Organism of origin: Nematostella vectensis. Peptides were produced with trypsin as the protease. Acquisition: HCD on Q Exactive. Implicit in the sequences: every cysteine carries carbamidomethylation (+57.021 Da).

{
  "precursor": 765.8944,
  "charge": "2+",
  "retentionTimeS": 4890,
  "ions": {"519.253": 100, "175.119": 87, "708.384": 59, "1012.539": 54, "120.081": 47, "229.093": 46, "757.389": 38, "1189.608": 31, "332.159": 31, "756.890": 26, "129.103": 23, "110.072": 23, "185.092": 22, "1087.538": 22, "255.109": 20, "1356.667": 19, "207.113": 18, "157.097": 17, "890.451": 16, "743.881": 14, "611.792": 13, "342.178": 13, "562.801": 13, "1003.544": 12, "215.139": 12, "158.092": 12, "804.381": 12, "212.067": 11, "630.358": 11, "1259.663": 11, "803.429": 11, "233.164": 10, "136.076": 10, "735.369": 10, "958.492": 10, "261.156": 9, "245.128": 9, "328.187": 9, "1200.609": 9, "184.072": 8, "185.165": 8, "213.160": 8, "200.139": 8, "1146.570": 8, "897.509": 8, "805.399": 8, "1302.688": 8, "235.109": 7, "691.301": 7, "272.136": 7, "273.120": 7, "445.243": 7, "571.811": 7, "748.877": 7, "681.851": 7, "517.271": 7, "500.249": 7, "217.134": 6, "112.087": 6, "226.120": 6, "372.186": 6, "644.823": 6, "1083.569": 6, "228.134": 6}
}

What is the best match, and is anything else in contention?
{"DRLTQILGDAGTDR": "99%"}

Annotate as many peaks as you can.
175.12 y1 +R, 519.25 y5, 691.30 y7 +GD, 804.38 y8 +L, 1146.57 y11 +TQI, 1259.66 y12 +L, 708.38 y13++ +R, 272.14 b2 +DR, 897.51 b8, 1012.54 b9 +D, 1083.57 b10 +A, 1356.67 b13 +GTD, 158.09 y1-NH3, 273.12 y2-NH3, 255.11 b2-NH3, 756.89 prec-H2O++, 757.39 prec-NH3++, 215.14 LT internal, 112.09 imm R-NH3

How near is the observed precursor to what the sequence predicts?
The calculated m/z is 765.8972, so the error is -3.6 ppm.

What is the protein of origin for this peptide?
RNA helicase (NEMVEDRAFT_v1g88129, A7RNU5), residues 192 to 205 (not unique: other genes encoding it, 1).